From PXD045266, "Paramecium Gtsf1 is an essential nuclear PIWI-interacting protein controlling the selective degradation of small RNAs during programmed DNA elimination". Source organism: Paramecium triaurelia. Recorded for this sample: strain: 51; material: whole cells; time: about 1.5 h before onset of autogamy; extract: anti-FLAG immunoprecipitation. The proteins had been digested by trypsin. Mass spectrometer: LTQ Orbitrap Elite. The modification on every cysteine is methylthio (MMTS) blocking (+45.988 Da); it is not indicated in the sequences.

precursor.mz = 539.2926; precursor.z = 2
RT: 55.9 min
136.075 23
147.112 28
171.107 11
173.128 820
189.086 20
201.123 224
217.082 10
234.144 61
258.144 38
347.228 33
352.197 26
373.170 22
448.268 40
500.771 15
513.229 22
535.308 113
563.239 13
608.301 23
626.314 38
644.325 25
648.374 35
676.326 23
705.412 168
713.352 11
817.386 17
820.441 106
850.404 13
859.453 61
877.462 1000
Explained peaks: {"y9": 877.462, "a2": 173.128, "b2": 201.123, "y7": 705.412, "y5": 535.308, "y8": 820.441, "y2": 234.144, "y9-18": 859.453, "b3": 258.144, "y3": 347.228, "y1": 147.112, "b4": 373.170, "internal ST": 189.086}
Proposed sequence: SLGDGLSTISK (very strong)
Mods: none
Calculated mass: 1076.5714 Da
Error: -0.7 ppm
Share of listed intensity explained: 89%
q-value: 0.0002
Measured neutral mass: 1076.571 Da
Order taken from the database: S1-L2, G5-L6, S7-T8